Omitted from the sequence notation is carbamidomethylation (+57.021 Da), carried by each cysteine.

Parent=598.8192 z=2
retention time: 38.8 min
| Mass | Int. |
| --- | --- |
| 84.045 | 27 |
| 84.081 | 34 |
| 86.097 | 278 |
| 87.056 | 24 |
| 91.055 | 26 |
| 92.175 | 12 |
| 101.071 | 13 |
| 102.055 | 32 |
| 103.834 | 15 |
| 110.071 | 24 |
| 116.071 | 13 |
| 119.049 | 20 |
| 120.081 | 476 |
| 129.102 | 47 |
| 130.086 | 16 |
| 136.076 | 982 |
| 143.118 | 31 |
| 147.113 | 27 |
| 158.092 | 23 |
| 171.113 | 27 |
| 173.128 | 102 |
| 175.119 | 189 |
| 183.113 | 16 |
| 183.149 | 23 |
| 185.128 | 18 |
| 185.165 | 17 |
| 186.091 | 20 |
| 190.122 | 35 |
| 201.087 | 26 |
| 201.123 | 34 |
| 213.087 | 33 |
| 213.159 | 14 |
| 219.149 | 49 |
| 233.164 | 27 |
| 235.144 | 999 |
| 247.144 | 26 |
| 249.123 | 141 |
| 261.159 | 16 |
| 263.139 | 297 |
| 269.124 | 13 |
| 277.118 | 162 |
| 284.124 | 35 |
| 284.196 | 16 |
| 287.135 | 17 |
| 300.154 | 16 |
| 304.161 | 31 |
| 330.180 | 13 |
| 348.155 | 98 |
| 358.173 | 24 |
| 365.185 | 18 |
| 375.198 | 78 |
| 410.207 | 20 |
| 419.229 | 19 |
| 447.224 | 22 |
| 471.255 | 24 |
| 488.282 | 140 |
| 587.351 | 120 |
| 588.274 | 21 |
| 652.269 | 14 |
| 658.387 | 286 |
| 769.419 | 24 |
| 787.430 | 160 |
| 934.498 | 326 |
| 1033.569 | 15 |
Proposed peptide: YVFEAVLAER
Reliability: 99%
Modifications: none
Chemical formula: C56H85N13O16
Monoisotopic mass: 1195.6237 Da
Intensity explained: 88%
Bond coverage: 9 of 9
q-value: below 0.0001
Protein's organism: Aliivibrio salmonicida
Assignments:
- 175.119: y1 +R
- 304.161: y2 +E
- 375.198: y3 +A
- 488.282: y4 +L
- 587.351: y5 +V
- 658.387: y6 +A
- 787.430: y7 +E
- 934.498: y8 +F
- 1033.569: y9 +V
- 263.139: b2 +YV
- 410.207: b3 +F
- 158.092: y1-NH3
- 287.135: y2-NH3
- 358.173: y3-NH3
- 471.255: y4-NH3
- 769.419: y7-H2O
- 235.144: a2
- 143.118: internal-AV-CO
- 171.113: internal-AV
- 185.128: internal-LA
- 185.165: internal-VL-CO
- 201.087: internal-EA
- 213.159: internal-VL
- 219.149: internal-VF-CO
- 247.144: internal-VF
- 249.123: internal-FE-CO
- 277.118: internal-FE
- 284.196: internal-AVL
- 300.154: internal-EAV
- 348.155: internal-FEA
- 447.224: internal-VFEA
- 84.045: imm(E-H2O)
- 86.097: imm(L/I)
- 102.055: imm(E)
- 120.081: imm(F)
- 136.076: imm(Y)

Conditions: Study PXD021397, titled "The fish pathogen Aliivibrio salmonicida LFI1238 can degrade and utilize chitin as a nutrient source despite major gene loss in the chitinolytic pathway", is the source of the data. Taxon: Aliivibrio salmonicida LFI1238. The protease used was trypsin. For these measurements the instrument was Q Exactive and fragmentation was done by HCD.